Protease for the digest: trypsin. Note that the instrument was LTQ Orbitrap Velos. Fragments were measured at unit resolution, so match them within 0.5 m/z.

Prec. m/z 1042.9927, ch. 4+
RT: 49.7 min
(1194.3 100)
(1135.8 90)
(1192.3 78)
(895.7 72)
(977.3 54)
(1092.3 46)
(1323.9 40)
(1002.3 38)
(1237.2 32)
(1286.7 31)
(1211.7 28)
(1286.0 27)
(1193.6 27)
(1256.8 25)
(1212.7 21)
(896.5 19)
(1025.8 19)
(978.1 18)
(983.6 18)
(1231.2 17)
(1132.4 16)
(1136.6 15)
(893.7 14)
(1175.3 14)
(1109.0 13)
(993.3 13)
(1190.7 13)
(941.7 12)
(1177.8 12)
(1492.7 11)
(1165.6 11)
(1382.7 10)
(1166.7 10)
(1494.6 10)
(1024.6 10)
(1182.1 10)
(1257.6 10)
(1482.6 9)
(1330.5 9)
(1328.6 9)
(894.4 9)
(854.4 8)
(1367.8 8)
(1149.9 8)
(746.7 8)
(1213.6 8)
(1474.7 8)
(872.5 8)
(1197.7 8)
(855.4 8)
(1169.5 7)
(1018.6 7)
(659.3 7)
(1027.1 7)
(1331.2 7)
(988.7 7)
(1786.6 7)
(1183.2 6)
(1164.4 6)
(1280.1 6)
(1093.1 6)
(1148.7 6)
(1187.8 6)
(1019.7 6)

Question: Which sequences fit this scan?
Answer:
- VTLFEGENFQGC(+57.02)KFELSDDYPSLPSMGWTSKDVGSLK (0.99)

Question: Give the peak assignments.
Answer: 872.5: b8-H2O; 894.4: b15²⁺; 895.7: y17²⁺; 977.3: y18²⁺; 1002.3: y27³⁺; 1092.3: y20²⁺; 1109.0: b19²⁺; 1135.8: y21²⁺; 1148.7: b10-NH3; 1165.6: b10; 1166.7: b10 iso1; 1175.3: y31³⁺; 1177.8: y11; 1190.7: b20²⁺; 1192.3: y22²⁺; 1194.3: y32³⁺; 1237.2: y33³⁺; 1256.8: y23²⁺; 1286.0: y34³⁺; 1323.9: y35³⁺; 1382.7: b12; 1482.6: a13; 1492.7: y14; 1786.6: b15